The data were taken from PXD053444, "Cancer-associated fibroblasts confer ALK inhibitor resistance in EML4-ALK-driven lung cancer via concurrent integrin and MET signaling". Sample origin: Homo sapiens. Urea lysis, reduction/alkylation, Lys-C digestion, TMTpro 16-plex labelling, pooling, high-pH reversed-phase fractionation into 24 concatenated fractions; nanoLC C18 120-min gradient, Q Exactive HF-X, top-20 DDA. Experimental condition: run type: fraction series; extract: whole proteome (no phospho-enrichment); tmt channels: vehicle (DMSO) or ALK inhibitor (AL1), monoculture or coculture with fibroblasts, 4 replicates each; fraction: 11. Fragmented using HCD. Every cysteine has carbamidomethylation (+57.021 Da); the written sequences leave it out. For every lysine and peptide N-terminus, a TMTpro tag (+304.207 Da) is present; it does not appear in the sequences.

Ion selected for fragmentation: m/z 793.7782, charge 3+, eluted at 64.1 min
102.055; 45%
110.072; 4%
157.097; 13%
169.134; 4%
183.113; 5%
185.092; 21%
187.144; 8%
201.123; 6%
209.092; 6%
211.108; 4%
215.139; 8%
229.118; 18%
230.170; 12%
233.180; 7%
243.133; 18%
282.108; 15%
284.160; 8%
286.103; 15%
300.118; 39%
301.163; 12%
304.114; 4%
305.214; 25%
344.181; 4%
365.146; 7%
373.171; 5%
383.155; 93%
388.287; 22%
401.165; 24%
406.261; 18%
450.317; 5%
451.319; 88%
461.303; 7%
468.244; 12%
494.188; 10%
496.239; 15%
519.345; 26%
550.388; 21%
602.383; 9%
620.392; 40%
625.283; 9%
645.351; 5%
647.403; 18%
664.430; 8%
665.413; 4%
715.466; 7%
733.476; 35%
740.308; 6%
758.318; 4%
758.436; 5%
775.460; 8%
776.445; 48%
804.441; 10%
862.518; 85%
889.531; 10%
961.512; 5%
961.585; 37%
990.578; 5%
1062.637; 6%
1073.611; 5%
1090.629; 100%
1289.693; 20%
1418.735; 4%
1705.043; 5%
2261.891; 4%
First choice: TITLEVEPSDTIEN(-17.03)VK - 70%
Measured neutral mass: 2378.313 Da
Interpreted peaks:
- imm(E), 102.055
- internal PS-CO, 157.097
- internal PS, 185.092
- internal IT-CO, 187.144
- internal EV-CO, 201.123
- internal EV-H2O, 211.108
- internal IT, 215.139
- internal EV, 229.118
- internal LE, 243.133
- internal PSD-H2O, 282.108
- internal SDT-H2O, 286.103
- internal PSD, 300.118
- internal SDT, 304.114
- whole tag, 305.214
- internal TLE, 344.181
- internal PSDT, 401.165
- b1, 406.261
- y1, 451.319
- b2, 519.345
- y2, 550.388
- b3-H2O, 602.383
- b3, 620.392
- y9^2+, 645.351
- y3, 647.403
- b4-H2O, 715.466
- b4, 733.476
- y4-H2O, 758.436
- y4, 776.445
- b5, 862.518
- y5, 889.531
- b6, 961.585
- y6, 990.578
- a7, 1062.637
- b7, 1090.629
- y9, 1289.693
- y10, 1418.735